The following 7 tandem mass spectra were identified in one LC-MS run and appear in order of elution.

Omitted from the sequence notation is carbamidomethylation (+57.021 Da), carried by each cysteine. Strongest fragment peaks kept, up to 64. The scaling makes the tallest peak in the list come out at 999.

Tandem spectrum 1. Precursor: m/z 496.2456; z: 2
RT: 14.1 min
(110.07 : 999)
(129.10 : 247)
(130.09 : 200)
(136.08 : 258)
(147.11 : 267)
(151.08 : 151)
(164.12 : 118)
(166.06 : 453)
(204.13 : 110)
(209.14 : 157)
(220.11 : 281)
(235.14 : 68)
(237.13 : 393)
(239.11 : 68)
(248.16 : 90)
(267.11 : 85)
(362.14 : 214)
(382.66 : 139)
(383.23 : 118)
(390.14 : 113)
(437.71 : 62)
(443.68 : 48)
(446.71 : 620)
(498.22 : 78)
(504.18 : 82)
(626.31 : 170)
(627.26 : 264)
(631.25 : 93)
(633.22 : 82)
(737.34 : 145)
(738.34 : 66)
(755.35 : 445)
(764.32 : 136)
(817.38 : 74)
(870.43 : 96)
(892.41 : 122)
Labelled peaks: 110.07: imm. H; 446.71: y7++; 755.35: y6; 237.13: b2; 147.11: y1; 129.10: y1-H2O; 130.09: y1-NH3; 626.31: y5; 209.14: a2; 737.34: y6-H2O; 892.41: y7; 631.25: b5; 248.16: y2; 267.11: int HE; 239.11: int HE-CO; 437.71: y7-H2O++
Shortlist:
1. VHENEITK + a sodium ion in place of a proton (+21.982 Da) (site open) (fairly high)
Protein match: Decorin (Dcn, P28654)
Protein positions: 152-159

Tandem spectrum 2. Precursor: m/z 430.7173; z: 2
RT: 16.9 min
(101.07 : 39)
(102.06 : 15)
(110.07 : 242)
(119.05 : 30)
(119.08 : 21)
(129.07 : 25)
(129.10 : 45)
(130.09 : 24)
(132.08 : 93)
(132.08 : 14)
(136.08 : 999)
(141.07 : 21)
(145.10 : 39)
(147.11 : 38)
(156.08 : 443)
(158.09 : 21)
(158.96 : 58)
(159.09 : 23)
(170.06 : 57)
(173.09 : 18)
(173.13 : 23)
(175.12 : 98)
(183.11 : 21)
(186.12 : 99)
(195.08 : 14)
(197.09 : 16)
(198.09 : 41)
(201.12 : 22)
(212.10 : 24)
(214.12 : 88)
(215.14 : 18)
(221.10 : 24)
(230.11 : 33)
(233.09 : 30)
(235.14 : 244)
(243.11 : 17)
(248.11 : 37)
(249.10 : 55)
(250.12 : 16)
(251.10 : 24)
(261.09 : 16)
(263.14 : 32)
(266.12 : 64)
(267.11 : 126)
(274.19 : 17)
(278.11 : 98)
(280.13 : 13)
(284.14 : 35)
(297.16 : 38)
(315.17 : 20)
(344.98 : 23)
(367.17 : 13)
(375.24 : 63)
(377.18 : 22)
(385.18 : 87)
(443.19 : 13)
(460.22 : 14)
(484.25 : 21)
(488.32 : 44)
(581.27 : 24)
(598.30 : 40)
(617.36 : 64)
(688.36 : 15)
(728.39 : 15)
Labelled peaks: 136.08: imm. Y; 156.08: y1; 235.14: a2; 110.07: imm. H; 267.11: y2-NH3; 186.12: int NV-CO; 278.11: int YN; 214.12: int NV; 385.18: y3; 266.12: y2-H2O; 598.30: y5; 101.07: imm. Q; 297.16: int NVT-H2O; 284.14: y2; 230.11: int TQ; 263.14: b2; 212.10: int TQ-H2O; 581.27: y5-NH3; 173.13: int VT-CO; 377.18: b3; 201.12: int VT; 183.11: int VT-H2O; 484.25: y4; 315.17: int NVT; 250.12: int YN-CO; 367.17: y3-H2O
Shortlist:
1. VYNVTQH (high)
Modified residues: none
Monoisotopic mass: 859.4188 Da
Mass error: +1.4 ppm
Bonds covered: 5 of 6
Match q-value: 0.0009
Protein match: Large ribosomal subunit protein eL21 (Rpl21, O09167)
Protein positions: 64-70

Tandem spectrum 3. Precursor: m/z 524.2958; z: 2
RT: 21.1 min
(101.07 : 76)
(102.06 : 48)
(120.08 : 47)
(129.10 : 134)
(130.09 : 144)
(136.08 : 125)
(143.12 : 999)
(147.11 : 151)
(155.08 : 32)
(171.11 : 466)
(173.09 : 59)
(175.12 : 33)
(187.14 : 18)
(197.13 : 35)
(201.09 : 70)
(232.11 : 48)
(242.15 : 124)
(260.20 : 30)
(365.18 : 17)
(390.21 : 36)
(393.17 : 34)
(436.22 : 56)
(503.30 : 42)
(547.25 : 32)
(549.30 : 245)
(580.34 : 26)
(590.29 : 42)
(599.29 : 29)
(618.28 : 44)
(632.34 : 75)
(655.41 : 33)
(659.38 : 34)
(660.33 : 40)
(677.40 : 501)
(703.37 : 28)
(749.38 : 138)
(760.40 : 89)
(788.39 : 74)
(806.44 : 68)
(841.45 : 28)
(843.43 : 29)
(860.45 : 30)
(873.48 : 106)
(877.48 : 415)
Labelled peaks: 143.12: a2; 171.11: b2; 877.48: y8; 147.11: y1; 130.09: y1-NH3; 129.10: y1-H2O; 242.15: b3; 760.40: a8; 101.07: imm. Q; 632.34: a7; 788.39: b8; 806.44: y7; 660.33: b7; 393.17: b4; 655.41: y6; 547.25: b6; 155.08: int PG; 860.45: y8-NH3; 260.20: y2; 365.18: a4
Shortlist:
1. AVAEPGIQLK and a sodium ion in place of a proton (+21.982 Da), position not fixed by the fragments (fairly high)

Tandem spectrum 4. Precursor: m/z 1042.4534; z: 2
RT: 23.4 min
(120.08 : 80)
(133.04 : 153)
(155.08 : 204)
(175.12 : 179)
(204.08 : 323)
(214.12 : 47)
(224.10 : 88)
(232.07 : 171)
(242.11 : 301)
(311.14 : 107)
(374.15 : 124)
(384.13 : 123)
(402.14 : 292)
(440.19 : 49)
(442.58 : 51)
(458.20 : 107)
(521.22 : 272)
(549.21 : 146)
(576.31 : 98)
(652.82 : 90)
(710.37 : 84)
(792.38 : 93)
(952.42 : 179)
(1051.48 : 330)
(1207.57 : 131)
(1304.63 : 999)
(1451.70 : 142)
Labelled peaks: 1304.63: y13; 1051.48: y10; 204.08: a2; 242.11: int PGS; 402.14: int PGSC; 155.08: int PG; 175.12: y1; 952.42: y9; 232.07: b2; 133.04: a1; 549.21: int PGSCF; 1451.70: y14; 1207.57: y12; 576.31: y6; 792.38: y8; 652.82: y13++; 224.10: int PGS-H2O; 120.08: imm. F
Shortlist:
1. CAPGSCFPGVVCSETATGAR (fairly high)
Modified residues: only the fixed ones
Monoisotopic mass: 2082.8921 Da
Mass error: +0.1 ppm
Bonds covered: 9 of 19
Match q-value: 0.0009

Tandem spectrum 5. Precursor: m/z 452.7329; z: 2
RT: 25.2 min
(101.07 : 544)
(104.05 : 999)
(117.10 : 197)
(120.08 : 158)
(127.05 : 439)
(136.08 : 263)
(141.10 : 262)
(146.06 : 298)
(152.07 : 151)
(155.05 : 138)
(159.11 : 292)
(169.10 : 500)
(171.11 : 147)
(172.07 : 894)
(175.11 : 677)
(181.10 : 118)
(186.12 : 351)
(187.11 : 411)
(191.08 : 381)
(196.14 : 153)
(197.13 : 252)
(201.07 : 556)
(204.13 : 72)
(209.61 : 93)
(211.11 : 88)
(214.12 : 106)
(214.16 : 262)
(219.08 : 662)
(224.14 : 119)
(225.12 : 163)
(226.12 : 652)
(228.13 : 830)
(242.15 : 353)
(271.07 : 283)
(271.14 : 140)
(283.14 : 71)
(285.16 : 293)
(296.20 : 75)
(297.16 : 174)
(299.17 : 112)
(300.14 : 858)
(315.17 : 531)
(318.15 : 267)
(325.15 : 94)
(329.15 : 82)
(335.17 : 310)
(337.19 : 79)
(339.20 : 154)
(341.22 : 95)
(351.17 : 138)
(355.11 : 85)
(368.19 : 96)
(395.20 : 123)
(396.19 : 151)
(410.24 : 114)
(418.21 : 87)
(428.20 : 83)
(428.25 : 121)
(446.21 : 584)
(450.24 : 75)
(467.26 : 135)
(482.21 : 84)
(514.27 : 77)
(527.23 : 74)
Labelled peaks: 104.05: imm. M; 300.14: b3-H2O; 175.11: y2; 219.08: b2; 446.21: b4; 201.07: b2-H2O; 101.07: imm. Q; 315.17: int SVQ; 191.08: a2; 285.16: int LGN; 318.15: b3; 297.16: int SVQ-H2O; 271.14: y3-H2O; 428.25: int SVQL; 299.17: int QLG; 341.22: int VQL; 418.21: a4; 428.20: b4-H2O; 329.15: y4-NH3
Shortlist:
1. MSVQLGNVG (fairly high)
Modified residues: none
Monoisotopic mass: 903.4484 Da
Mass error: +3.1 ppm
Bonds covered: 4 of 8
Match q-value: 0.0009
Protein match: Asporin (Aspn, Q99MQ4)
Protein positions: 364-372

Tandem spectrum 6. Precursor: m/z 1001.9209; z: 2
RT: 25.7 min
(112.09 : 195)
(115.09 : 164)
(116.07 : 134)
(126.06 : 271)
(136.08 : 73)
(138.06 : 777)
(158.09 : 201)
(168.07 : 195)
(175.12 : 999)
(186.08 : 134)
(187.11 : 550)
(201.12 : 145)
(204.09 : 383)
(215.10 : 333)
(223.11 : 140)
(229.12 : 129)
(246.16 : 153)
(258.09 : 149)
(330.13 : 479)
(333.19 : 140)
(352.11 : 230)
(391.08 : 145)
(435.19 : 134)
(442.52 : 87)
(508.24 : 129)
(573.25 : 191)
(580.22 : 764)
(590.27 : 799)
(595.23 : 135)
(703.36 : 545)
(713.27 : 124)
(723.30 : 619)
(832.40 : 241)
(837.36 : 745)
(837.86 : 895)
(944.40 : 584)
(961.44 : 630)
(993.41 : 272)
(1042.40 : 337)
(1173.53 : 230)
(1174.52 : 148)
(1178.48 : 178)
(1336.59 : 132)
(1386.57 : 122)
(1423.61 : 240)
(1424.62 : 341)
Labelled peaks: 175.12: y1; 837.86: y14++ isotope; 590.27: y5; 580.22: b5; 837.36: y14++; 961.44: y8; 944.40: y16++; 187.11: a2; 703.36: y6; 330.13: b3; 1424.62: y12 isotope; 1042.40: b9; 215.10: b2; 993.41: precursor-NH3++; 832.40: y7; 1423.61: y12; 158.09: y1-NH3; 112.09: imm. R-NH3; 573.25: y5-NH3; 246.16: y2; 258.09: int PC; 201.12: int DI-CO; 333.19: y3; 1336.59: y11; 229.12: int DI; 136.08: imm. Y
Shortlist:
1. DVDIDSYPDEELPCSAR plus a sodium ion in place of a proton (+21.982 Da), site not determined (fairly high)
Protein match: Thrombospondin-4 (Thbs4, Q9Z1T2)
Protein positions: 466-482

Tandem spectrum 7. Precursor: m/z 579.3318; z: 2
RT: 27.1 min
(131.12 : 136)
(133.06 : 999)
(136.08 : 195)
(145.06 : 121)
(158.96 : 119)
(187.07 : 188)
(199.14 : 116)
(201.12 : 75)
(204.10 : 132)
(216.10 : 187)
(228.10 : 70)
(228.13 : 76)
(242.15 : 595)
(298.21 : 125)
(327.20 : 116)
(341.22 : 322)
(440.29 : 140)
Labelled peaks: 133.06: y1; 242.15: b2; 341.22: b3; 187.07: y2-NH3; 216.10: int ASG; 440.29: b4; 204.10: y2; 298.21: int VVV; 145.06: int SG; 327.20: int QVV; 199.14: int VV; 228.13: int QV; 201.12: int LS
Shortlist:
1. IQVVVLSASGAN (fairly high)
Modified residues: none
Monoisotopic mass: 1156.6452 Da
Mass error: +3.3 ppm
Bonds covered: 5 of 11
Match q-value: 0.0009
Protein match: Basement membrane-specific heparan sulfate proteoglycan core protein (Hspg2, E9PZ16)
Protein positions: 2037-2048

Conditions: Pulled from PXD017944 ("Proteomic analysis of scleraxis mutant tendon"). The origin of the sample is Mus musculus. Recorded for this sample: material: plantaris tendon; genotype: wild type; treatment: mechanical overload; time: 14 days overload; extract: 4 M guanidine-HCl soluble fraction. Protease for the digest: trypsin. Spectra from Q Exactive.